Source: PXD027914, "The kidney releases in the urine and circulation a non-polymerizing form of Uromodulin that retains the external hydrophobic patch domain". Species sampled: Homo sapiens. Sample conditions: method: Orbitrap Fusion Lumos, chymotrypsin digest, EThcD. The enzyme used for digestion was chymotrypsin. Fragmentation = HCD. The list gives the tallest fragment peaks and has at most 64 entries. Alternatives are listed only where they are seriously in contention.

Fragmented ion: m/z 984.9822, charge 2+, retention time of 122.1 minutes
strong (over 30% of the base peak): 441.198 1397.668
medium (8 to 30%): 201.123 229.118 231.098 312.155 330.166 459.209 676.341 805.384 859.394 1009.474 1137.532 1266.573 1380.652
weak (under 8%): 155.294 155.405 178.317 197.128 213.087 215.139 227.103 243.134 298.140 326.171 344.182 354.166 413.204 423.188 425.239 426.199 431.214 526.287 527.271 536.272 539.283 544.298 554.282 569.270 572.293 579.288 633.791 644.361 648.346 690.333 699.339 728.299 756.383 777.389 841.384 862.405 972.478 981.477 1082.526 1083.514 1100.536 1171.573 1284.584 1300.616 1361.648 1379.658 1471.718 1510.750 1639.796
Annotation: y(4) at 536.272, y(7) +HEG at 859.394, y(8) +I at 972.478, y(9) +Q at 1100.536, y(10) +A at 1171.573, y(11) +E at 1300.616, y(12) +P at 1397.668, y(12)++ at 699.339, y(13) +I at 1510.750, y(14) +E at 1639.796, b(2) +N(deam)L at 229.118, b(3) +T at 330.166, b(4) +E at 459.209, b(5) +I at 572.293, y(2)-H2O at 243.134, y(7)-H2O at 841.384, y(9)-H2O at 1082.526, y(9)-NH3 at 1083.514, y(12)-H2O at 1379.658, y(12)-NH3 at 1380.652, y(12)-H2O++ at 690.333, y(15)-NH3++ at 862.405, b(3)-H2O at 312.155, b(4)-H2O at 441.198, b(5)-H2O at 554.282, a(2) at 201.123, a(4) at 431.214, a(5) at 544.298, int(LT-H2O) at 197.128, int(TE-H2O) at 213.087, int(LT) at 215.139, int(PE) at 227.103, int(TE) at 231.098, int(PEA) at 298.140, int(LTE-H2O) at 326.171, int(LTE) at 344.182, int(PEAQ) at 426.199, int(PEAQI) at 539.283, int(PEAQIH) at 676.341
Suggested sequence: N(deam)LTEIPEAQIHEGFQEL (98%)
PTMs: deamidation on N1
Explained intensity: 81%
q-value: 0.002
From protein: Alpha-1-antitrypsin (SERPINA1, P01009)
Taxon: Homo sapiens
Precursor neutral mass: 1967.950 Da